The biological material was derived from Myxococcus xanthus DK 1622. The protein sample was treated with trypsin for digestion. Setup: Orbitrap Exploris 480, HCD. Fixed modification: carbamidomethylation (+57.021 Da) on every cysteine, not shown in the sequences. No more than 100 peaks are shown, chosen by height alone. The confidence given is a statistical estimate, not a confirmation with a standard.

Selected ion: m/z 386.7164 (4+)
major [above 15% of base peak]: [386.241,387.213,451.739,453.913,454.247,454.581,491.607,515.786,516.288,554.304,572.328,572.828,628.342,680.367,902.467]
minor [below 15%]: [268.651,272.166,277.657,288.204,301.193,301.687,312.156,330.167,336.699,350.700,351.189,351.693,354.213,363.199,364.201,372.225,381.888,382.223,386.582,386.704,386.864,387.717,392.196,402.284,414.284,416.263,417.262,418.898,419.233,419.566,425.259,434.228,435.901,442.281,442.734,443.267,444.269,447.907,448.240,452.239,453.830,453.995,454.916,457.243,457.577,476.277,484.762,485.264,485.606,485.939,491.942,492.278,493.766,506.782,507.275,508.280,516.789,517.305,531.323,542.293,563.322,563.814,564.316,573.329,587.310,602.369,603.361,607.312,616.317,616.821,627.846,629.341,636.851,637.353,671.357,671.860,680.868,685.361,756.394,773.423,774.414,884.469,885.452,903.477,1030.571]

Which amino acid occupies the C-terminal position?
Residue: lysine (K).

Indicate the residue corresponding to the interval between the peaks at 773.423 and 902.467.
The separation is 129.044, consistent with glutamate (E) at residue mass 129.043.

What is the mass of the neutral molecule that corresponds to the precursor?
The value is 1542.836 Da, the product of (m/z − 1.00728) and 4.

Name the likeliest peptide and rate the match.
1. ALSEIKEGDRLQGK, 99%

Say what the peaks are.
301.19 y5++; 312.16 internal LSE-H2O; 330.17 internal LSE; 381.89 y10+++; 382.22 y10+++ iso1; 442.73 y8-H2O++; 451.74 y8++; 452.24 y8++ iso1; 453.91 y12+++; 454.25 y12+++ iso1; 454.58 y12+++ iso2; 454.92 y12+++ iso3; 491.61 y13+++; 491.94 y13+++ iso1; 492.28 y13+++ iso2; 506.78 y9-H2O++; 507.28 y9-NH3++; 515.79 y9++; 516.29 y9++ iso1; 516.79 y9++ iso2; 563.32 y10-H2O++; 563.81 y10-NH3++; 564.32 y10-NH3++ iso1; 572.33 y10++; 572.83 y10++ iso1; 573.33 y10++ iso2; 627.85 y11-H2O++; 628.34 y11-NH3++; 636.85 y11++; 637.35 y11++ iso1; 671.36 y12-H2O++; 671.86 y12-H2O++ iso1; 680.37 y12++; 680.87 y12++ iso1; 756.39 y7-NH3+; 773.42 y7+; 884.47 y8-H2O+; 885.45 y8-NH3+; 902.47 y8+; 903.48 y8+ iso1; 1030.57 y9+

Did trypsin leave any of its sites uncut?
Cleavage was missed after K6 and R10, for a total of 2.

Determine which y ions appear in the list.
y5, y7, y8, y9, y10, y11, y12 and y13.

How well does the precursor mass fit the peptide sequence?
The expected m/z is 386.7164, making the error 0.0 ppm.

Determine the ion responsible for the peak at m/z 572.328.
What appears at m/z 572.328 is y10++, namely the last 10 residues (IKEGDRLQGK), charge 2+.